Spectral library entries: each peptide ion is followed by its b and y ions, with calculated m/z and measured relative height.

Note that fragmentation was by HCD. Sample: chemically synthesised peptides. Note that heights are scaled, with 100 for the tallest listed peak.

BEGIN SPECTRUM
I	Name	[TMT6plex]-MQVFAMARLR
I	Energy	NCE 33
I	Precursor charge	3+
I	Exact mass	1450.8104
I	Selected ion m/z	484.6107
175.119 = 46.1 = y1
288.203 = 7.7 = y2
359.213 = 15.4 = y6^2+
361.211 = 23.1 = b1
432.747 = 15.4 = y7^2+
482.281 = 15.4 = y8^2+
489.269 = 92.3 = b2
515.341 = 15.4 = y4
546.311 = 23.1 = y9^2+
582.815 = 53.9 = b8^2+
588.338 = 100.0 = b3
639.357 = 15.4 = b9^2+
646.382 = 15.4 = y5
717.419 = 15.4 = y6
735.406 = 23.1 = b4
806.443 = 23.1 = b5
864.487 = 7.7 = y7
END SPECTRUM

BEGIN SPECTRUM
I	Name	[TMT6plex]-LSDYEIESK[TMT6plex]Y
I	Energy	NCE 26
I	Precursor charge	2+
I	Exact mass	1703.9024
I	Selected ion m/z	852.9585
343.254 = 29.0 = b1
430.286 = 10.0 = b2
539.339 = 9.0 = y2
545.313 = 99.0 = b3
626.371 = 37.0 = y3
708.377 = 9.0 = b4
755.414 = 23.0 = y4
762.422 = 79.0 = b9^2+
837.419 = 45.0 = b5
868.498 = 31.0 = y5
950.503 = 23.0 = b6
997.540 = 24.0 = y6
1079.546 = 36.0 = b7
1160.604 = 100.0 = y7
1166.578 = 9.0 = b8
1275.631 = 21.0 = y8
1362.663 = 62.0 = y9
END SPECTRUM

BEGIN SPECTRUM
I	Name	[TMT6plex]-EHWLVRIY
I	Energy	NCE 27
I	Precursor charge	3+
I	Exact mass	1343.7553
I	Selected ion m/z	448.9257
182.081 = 4.0 = y1
248.639 = 13.0 = b2^2+
295.165 = 1.0 = y2
341.679 = 30.0 = b3^2+
359.213 = 18.0 = b1
398.221 = 8.0 = b4^2+
425.253 = 6.0 = y6^2+
451.266 = 7.0 = y3
493.782 = 1.0 = y7^2+
496.272 = 100.0 = b2
525.806 = 4.0 = b6^2+
550.335 = 60.0 = y4
582.348 = 2.0 = b7^2+
663.419 = 80.0 = y5
682.351 = 7.0 = b3
795.435 = 1.0 = b4
849.498 = 22.0 = y6
END SPECTRUM

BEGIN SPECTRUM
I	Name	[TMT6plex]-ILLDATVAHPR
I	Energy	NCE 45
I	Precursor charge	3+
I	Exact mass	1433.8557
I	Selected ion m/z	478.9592
175.119 = 39.0 = y1
205.119 = 9.0 = y3^2+
240.638 = 4.0 = y4^2+
272.172 = 79.0 = y2
343.254 = 91.0 = b1
409.231 = 25.0 = y3
456.338 = 100.0 = b2
480.268 = 67.0 = y4
569.422 = 28.0 = b3
579.336 = 27.0 = y5
680.384 = 11.0 = y6
684.449 = 90.0 = b4
751.421 = 4.0 = y7
755.486 = 15.0 = b5
856.534 = 4.0 = b6
866.448 = 2.0 = y8
END SPECTRUM

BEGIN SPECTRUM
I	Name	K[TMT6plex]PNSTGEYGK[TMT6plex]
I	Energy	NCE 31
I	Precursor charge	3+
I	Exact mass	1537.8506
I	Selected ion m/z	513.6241
217.152 = 1.0 = y2^2+
285.184 = 2.0 = b3^2+
298.684 = 17.0 = y3^2+
328.700 = 7.0 = b4^2+
363.205 = 2.0 = y4^2+
376.276 = 19.0 = y1
379.224 = 4.0 = b5^2+
407.735 = 9.0 = b6^2+
433.297 = 100.0 = y2
455.318 = 29.0 = b2
472.256 = 23.0 = b7^2+
553.788 = 6.0 = b8^2+
569.361 = 10.0 = b3
582.298 = 4.0 = b9^2+
591.304 = 2.0 = y9^2+
596.361 = 80.0 = y3
656.393 = 10.0 = b4
725.403 = 20.0 = y4
757.441 = 6.0 = b5
782.425 = 48.0 = y5
814.462 = 7.0 = b6
883.472 = 8.0 = y6
943.505 = 14.0 = b7
970.504 = 3.0 = y7
1084.547 = 3.0 = y8
END SPECTRUM

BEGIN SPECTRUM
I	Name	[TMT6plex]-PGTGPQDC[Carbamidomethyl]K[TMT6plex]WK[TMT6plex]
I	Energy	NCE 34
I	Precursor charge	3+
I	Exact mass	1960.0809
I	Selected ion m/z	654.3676
376.276 = 24.0 = y1
384.244 = 9.0 = b2
460.310 = 3.0 = y3^2+
485.292 = 15.0 = b3
540.325 = 100.0 = y4^2+
542.314 = 11.0 = b4
562.355 = 18.0 = y2
597.839 = 6.0 = y5^2+
700.374 = 13.0 = b9^2+
710.395 = 14.0 = y7^2+
738.905 = 17.0 = y8^2+
767.425 = 3.0 = b6
789.429 = 9.0 = y9^2+
793.414 = 7.0 = b10^2+
817.940 = 8.0 = y10^2+
882.452 = 39.0 = b7
1079.644 = 5.0 = y4
END SPECTRUM

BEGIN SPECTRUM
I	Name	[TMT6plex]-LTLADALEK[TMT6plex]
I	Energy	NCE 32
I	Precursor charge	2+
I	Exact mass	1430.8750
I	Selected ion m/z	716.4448
343.254 = 59.0 = b1
376.276 = 50.0 = y1
444.302 = 41.0 = b2
505.318 = 27.0 = y2
557.386 = 37.0 = b3
618.402 = 23.0 = y3
628.423 = 30.0 = b4
689.440 = 97.0 = y4
743.450 = 100.0 = b5
804.466 = 37.0 = y5
814.487 = 28.0 = b6
875.504 = 44.0 = y6
927.571 = 23.0 = b7
988.588 = 28.0 = y7
1056.614 = 26.0 = b8
1089.635 = 61.0 = y8
END SPECTRUM

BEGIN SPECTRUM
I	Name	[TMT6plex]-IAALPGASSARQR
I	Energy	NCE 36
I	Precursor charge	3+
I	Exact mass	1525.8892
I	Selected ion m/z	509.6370
175.119 = 26.0 = y1
265.662 = 1.0 = y4^2+
303.178 = 7.0 = y2
309.178 = 2.0 = y5^2+
343.254 = 20.0 = b1
352.694 = 6.0 = y6^2+
388.212 = 5.0 = y7^2+
414.291 = 23.0 = b2
459.279 = 2.0 = y3
465.249 = 56.0 = y9^2+
485.328 = 100.0 = b3
521.791 = 11.0 = y10^2+
530.316 = 2.0 = y4
557.310 = 11.0 = y11^2+
592.828 = 48.0 = y12^2+
598.413 = 89.0 = b4
612.867 = 12.0 = b11^2+
617.348 = 4.0 = y5
676.896 = 14.0 = b12^2+
704.380 = 7.0 = y6
752.487 = 16.0 = b6
775.417 = 3.0 = y7
823.524 = 4.0 = b7
832.438 = 9.0 = y8
929.491 = 35.0 = y9
1042.575 = 2.0 = y10
1113.612 = 2.0 = y11
1184.649 = 2.0 = y12
END SPECTRUM

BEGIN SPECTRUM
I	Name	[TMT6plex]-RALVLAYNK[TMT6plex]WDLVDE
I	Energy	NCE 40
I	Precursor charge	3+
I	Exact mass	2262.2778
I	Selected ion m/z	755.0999
148.060 = 16.7 = y1
193.639 = 4.5 = b1^2+
229.158 = 4.5 = b2^2+
263.087 = 33.3 = y2
285.700 = 10.6 = b3^2+
335.234 = 25.8 = b4^2+
362.156 = 3.0 = y3
386.271 = 12.1 = b1
391.776 = 48.5 = b5^2+
427.295 = 62.1 = b6^2+
457.308 = 3.0 = b2
508.826 = 18.2 = b7^2+
565.848 = 18.2 = b8^2+
570.393 = 9.1 = b3
669.461 = 19.7 = b4
744.477 = 25.8 = b9^2+
782.545 = 15.1 = b5
837.516 = 6.1 = b10^2+
853.582 = 22.7 = b6
895.030 = 100.0 = b11^2+
951.572 = 6.1 = b12^2+
1016.645 = 4.5 = b7
1130.688 = 4.5 = b8
END SPECTRUM

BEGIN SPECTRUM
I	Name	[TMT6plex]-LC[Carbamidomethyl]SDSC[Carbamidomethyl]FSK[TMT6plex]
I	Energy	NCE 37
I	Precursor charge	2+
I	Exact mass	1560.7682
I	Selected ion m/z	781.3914
343.254 = 72.0 = b1
376.276 = 85.0 = y1
463.308 = 50.0 = y2
503.285 = 36.0 = b2
590.317 = 15.0 = b3
610.376 = 32.0 = y3
705.344 = 100.0 = b4
770.407 = 22.0 = y4
792.376 = 19.0 = b5
857.439 = 71.0 = y5
952.407 = 27.0 = b6
972.466 = 13.0 = y6
1059.498 = 18.0 = y7
1099.475 = 14.0 = b7
1186.507 = 15.0 = b8
1219.528 = 29.0 = y8
END SPECTRUM

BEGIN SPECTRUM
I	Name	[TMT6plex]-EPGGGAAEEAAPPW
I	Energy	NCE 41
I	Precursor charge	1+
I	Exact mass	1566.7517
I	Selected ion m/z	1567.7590
205.097 = 10.0 = y1
302.150 = 93.0 = y2
359.213 = 100.0 = b1
399.203 = 25.0 = y3
456.266 = 8.0 = b2
513.287 = 9.0 = b3
570.308 = 9.0 = b4
627.330 = 17.0 = b5
698.367 = 21.0 = b6
769.404 = 14.0 = b7
898.447 = 20.0 = b8
1027.489 = 19.0 = b9
1098.526 = 5.0 = b10
END SPECTRUM

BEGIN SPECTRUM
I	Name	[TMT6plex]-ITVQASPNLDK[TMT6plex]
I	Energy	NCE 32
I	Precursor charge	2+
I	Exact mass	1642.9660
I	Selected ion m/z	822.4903
343.254 = 55.0 = b1
376.276 = 100.0 = y1
408.245 = 1.0 = y5^2+
444.302 = 45.0 = b2
491.303 = 18.0 = y2
543.370 = 37.0 = b3
604.387 = 9.0 = y3
671.429 = 52.0 = b4
718.430 = 4.0 = y4
742.466 = 45.0 = b5
815.482 = 76.0 = y5
829.498 = 47.0 = b6
902.514 = 45.0 = y6
973.552 = 37.0 = y7
1040.594 = 6.0 = b8
1101.610 = 27.0 = y8
1153.678 = 6.0 = b9
1200.679 = 15.0 = y9
1268.705 = 33.0 = b10
1301.726 = 38.0 = y10
END SPECTRUM

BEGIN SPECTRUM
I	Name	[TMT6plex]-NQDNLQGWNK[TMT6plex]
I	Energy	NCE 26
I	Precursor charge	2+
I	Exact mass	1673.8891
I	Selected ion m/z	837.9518
344.213 = 23.0 = b1
376.276 = 29.0 = y1
472.272 = 16.0 = b2
490.319 = 32.0 = y2
587.299 = 100.0 = b3
676.398 = 12.0 = y3
701.342 = 17.0 = b4
733.419 = 49.0 = y4
814.426 = 26.0 = b5
861.478 = 26.0 = y5
942.484 = 38.0 = b6
974.562 = 13.0 = y6
999.506 = 12.0 = b7
1088.605 = 76.0 = y7
1185.585 = 19.0 = b8
1203.632 = 15.0 = y8
1299.628 = 19.0 = b9
1331.691 = 12.0 = y9
END SPECTRUM

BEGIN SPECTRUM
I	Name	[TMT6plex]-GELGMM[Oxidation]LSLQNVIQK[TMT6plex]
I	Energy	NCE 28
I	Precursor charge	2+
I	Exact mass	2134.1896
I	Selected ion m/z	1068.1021
376.276 = 100.0 = y1
416.234 = 23.0 = b2
504.334 = 61.0 = y2
529.318 = 29.0 = b3
617.418 = 46.0 = y3
716.487 = 9.0 = y4
717.380 = 33.0 = b5
830.530 = 28.0 = y5
864.416 = 25.0 = b6
958.588 = 25.0 = y6
977.500 = 19.0 = b7
1064.532 = 14.0 = b8
1071.672 = 20.0 = y7
1158.704 = 26.0 = y8
1177.616 = 11.0 = b9
1271.788 = 11.0 = y9
1305.674 = 12.0 = b10
1419.717 = 10.0 = b11
END SPECTRUM